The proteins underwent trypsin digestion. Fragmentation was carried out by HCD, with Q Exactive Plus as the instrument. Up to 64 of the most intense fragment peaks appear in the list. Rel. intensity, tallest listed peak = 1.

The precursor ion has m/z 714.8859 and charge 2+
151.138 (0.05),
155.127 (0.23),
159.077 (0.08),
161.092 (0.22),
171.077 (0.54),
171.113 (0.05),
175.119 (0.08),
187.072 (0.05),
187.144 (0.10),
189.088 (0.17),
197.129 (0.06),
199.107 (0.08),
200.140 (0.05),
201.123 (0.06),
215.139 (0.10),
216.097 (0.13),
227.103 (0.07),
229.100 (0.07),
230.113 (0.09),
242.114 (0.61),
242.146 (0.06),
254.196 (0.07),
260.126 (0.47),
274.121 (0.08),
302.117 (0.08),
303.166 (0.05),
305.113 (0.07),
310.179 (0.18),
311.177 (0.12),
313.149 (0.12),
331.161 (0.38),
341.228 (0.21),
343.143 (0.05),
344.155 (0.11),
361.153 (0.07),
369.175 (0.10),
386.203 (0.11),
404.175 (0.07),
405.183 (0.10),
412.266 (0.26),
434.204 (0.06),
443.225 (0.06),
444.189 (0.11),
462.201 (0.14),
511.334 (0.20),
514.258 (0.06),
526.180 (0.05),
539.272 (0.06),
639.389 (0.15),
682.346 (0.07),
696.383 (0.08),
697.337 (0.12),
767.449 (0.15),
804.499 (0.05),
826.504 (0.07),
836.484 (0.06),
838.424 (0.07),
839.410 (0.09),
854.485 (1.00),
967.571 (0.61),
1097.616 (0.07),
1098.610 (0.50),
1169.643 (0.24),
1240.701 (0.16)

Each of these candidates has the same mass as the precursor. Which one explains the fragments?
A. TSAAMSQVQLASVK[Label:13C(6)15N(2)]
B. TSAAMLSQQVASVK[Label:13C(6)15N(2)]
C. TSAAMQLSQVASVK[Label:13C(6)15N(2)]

The answer is B. b and y ions matched: 12 for A, 16 for B and 14 for C.

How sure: almost certain, 99%
Assignments: 854.485 (y8); 967.571 (y9); 242.114 (b3-H2O); 171.077 (b2-H2O); 1098.610 (y10); 260.126 (b3); 331.161 (b4); 412.266 (y4); 1169.643 (y11); 155.127 (y1); 161.092 (a2); 341.228 (y3); 511.334 (y5); 189.088 (b2); 1240.701 (y12); 767.449 (y7); 639.389 (y6); 462.201 (b5); 216.097 (internal-SQ); 313.149 (b4-H2O); 444.189 (b5-H2O); 386.203 (internal-QVAS); 344.155 (internal-SQQ); 230.113 (internal-SAA); 159.077 (internal-SA); 274.121 (internal-AAM); 361.153 (internal-SAAM); 254.196 (y2); 443.225 (internal-SQQV); 836.484 (y8-H2O); 201.123 (internal-LS); 171.113 (internal-VA); 303.166 (a4)